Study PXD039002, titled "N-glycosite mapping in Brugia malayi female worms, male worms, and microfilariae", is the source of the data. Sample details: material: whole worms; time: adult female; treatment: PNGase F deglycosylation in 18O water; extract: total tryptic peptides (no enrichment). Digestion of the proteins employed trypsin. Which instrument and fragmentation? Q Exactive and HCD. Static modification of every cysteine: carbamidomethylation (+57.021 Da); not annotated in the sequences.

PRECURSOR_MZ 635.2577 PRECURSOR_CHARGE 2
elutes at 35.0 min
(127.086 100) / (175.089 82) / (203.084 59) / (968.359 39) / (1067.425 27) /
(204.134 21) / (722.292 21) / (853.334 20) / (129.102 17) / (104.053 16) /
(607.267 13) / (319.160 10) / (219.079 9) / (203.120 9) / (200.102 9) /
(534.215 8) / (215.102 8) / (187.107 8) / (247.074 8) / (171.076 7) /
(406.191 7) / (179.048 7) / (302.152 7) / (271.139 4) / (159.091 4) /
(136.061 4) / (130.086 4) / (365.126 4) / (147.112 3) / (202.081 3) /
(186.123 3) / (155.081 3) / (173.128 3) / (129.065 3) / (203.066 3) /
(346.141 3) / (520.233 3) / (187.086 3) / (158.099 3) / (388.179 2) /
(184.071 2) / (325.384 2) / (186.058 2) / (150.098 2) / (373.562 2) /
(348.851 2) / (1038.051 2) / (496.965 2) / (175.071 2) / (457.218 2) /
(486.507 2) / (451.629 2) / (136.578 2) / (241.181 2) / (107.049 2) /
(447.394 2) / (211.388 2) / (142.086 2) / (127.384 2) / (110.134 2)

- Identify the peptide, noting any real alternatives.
  AMVDMDSNSDGK
Match confidence: 99%

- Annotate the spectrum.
  104.053 (imm(M)) | 129.102 (y_1-H2O) | 130.086 (y_1-NH3) | 147.112 (y_1) | 175.071 (internal-DS-CO) | 175.089 (a_2) | 184.071 (internal-SN-H2O) | 186.123 (y_2-H2O) | 187.107 (y_2-NH3) | 202.081 (internal-SN) | 203.066 (internal-DS) | 203.084 (b_2) | 204.134 (y_2) | 215.102 (internal-VD) | 219.079 (internal-DM-CO) | 247.074 (internal-DM) | 302.152 (b_3) | 319.160 (y_3) | 346.141 (internal-MVD) | 388.179 (y_4-H2O) | 406.191 (y_4) | 520.233 (y_5) | 534.215 (y_10++) | 607.267 (y_6) | 722.292 (y_7) | 853.334 (y_8) | 968.359 (y_9) | 1067.425 (y_10)